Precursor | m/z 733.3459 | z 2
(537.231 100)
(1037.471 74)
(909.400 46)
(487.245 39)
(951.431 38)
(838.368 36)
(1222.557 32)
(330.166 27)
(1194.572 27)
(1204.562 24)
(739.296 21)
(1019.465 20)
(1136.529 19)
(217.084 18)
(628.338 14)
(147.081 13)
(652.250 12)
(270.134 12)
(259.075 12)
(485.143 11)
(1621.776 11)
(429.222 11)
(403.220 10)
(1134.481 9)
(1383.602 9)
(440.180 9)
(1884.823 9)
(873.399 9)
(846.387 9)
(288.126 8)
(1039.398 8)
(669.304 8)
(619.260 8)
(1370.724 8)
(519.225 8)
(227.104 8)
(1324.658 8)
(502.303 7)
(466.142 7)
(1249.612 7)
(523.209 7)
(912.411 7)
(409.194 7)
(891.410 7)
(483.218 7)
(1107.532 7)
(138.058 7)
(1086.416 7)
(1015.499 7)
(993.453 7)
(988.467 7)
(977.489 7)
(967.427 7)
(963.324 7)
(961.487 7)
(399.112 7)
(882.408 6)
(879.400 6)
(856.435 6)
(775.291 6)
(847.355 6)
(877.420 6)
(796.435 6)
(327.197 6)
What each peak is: 838.368 = y7; 951.431 = y8 +L; 1136.529 = y10 +QG; 1249.612 = y11 +I; 217.084 = b2 +ES; 330.166 = b3 +I; 628.338 = b6 +QGL; 988.467 = b9 +SSW; 1204.562 = b11 +CI
Best match: ESIQGLSSWCIEN
Reliability: 75%
Close rivals: other (25%)
Precursor neutral mass: 1464.677 Da

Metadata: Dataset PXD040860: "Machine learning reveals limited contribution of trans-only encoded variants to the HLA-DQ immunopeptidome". The analysed material came from Homo sapiens. HLA-DQ-bound peptides were purified with an HLA-DQ-specific antibody from 16 HLA-homozygous B lymphoblastoid cell lines covering 14 frequent HLA-DQ molecules. The data were used to train and evaluate a peptide presentation predictor and to test whether trans-only HLA-DQ alpha/beta variants contribute to the HLA-DQ immunopeptidome. Each cell line's eluate was fractionated by reversed-phase HPLC, and each fraction was run separately. Experimental condition: run type: fraction series; strain: IHW09060; material: HLA-homozygous B lymphoblastoid cells; medium: RPMI with 15% fetal bovine serum and sodium pyruvate; extract: HLA-DQ-bound peptides (SPVL3 antibody affinity eluate); fraction: RP-HPLC fraction 18. The spectra come from peptides that were not subjected to protease digestion. Instrument for these spectra: TripleTOF 5600.